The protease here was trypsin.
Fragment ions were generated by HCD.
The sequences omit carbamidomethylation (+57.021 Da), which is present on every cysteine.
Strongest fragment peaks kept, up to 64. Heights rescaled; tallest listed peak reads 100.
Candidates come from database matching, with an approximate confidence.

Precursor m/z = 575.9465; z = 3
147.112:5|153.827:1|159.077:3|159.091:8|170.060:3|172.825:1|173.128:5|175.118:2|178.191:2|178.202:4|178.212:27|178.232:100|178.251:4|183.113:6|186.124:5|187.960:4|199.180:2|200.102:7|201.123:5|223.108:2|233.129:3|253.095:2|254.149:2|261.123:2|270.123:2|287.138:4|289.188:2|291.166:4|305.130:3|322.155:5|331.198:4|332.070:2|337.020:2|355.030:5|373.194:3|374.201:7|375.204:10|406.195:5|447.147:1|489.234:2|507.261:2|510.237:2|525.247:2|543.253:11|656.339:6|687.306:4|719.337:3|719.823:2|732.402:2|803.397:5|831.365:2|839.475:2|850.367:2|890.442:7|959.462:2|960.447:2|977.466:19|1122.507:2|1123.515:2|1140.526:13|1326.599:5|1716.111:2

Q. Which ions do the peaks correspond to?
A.
- y(1), 147.112
- y(3), 291.166
- y(4), 406.195
- y(5), 543.253
- y(6), 656.339
- y(7), 803.397
- y(8), 890.442
- y(9), 977.466
- y(9) 2+, 489.234
- y(10), 1140.526
- y(11), 1326.599
- b(2), 201.123
- y(5)-H2O, 525.247
- y(9)-H2O, 959.462
- y(9)-NH3, 960.447
- y(10)-H2O, 1122.507
- y(10)-NH3, 1123.515
- y(12)-NH3 2+, 719.337
- b(2)-H2O, 183.113
- b(3)-H2O, 254.149
- a(2), 173.128
- Imm-W, 159.091

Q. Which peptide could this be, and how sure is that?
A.
#1 LSAQWYSSFLHDGSK (99%)

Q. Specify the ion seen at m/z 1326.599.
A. The annotation at m/z 1326.599 is y(11), which stands for the last 11 residues (WYSSFLHDGSK), charge 1+.

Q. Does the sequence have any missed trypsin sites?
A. Count: 0.

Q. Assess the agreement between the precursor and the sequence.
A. The mass error is +1.1 ppm, as the calculated m/z is 575.9459.

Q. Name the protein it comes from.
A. Beta-glucosidase 20 (BGLU20, Q84WV2), residues 508 to 522; number of other genes with the same peptide: 3.